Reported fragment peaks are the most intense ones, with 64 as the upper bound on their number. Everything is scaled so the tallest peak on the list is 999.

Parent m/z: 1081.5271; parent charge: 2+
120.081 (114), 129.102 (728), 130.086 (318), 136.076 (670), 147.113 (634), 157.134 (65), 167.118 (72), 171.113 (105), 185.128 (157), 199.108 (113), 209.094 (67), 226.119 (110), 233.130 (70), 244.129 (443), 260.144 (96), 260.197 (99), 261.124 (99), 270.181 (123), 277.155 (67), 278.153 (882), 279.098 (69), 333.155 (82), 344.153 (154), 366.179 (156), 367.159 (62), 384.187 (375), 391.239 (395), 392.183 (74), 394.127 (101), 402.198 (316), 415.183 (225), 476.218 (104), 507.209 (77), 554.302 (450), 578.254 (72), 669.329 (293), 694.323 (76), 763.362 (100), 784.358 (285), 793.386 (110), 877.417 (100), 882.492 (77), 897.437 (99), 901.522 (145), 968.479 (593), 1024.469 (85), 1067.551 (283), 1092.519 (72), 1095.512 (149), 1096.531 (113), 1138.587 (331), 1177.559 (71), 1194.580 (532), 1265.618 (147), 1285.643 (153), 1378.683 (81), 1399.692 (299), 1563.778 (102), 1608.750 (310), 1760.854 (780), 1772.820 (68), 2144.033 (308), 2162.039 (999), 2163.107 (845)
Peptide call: KDGTPTYNFAVAIDDYLMK - 0.99
Error: -0.2 ppm | Explained intensity: 82% | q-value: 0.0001 | Source protein: Glutamate--tRNA ligase (gltX, P22250) | Protein positions: 190-208 | Species: Bacillus subtilis | Precursor neutral mass: 2161.040 Da | Order taken from the database: K1-D2, G3-T4, P5-Y7
Fragment matches:
parent 2162.04
y2 278.15
y15 1760.85
y1-H2O 129.10
imm Y 136.08
y1 147.11
y8 968.48
b11 1194.58
y4 554.30
b2 244.13
y3 391.24
b4-H2O 384.19
y10 1138.59
y1-NH3 130.09
b4 402.20
b15 1608.75
y12 1399.69
y5 669.33
y6 784.36
y9 1067.55
internal AIDD 415.18
internal AI 185.13
y11 1285.64
b10 1095.51
b12 1265.62
imm F 120.08
internal TP 199.11
b2-H2O 226.12
internal AV 171.11
internal PTYN 476.22
internal DDY 394.13
b7 763.36
b8 877.42
y2-NH3 261.12
y7 897.44
y2-H2O 260.14
b9 1024.47
internal NFA 333.16
b13 1378.68
internal IDDY 507.21
internal PTYNFA 694.32
internal DYL 392.18
b11-NH3 1177.56
internal DY 279.10
internal YL 277.16
internal AI-CO 157.13

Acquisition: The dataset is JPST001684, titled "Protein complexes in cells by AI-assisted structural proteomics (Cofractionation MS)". Source species: Bacillus subtilis subsp. subtilis str. 168. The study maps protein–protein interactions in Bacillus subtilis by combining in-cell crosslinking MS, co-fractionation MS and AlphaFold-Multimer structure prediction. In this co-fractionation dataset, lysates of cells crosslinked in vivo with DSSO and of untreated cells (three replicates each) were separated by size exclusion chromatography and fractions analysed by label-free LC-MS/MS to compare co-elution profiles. Sample conditions: strain: 168. The digest was prepared with trypsin. The measurements were made on Q Exactive.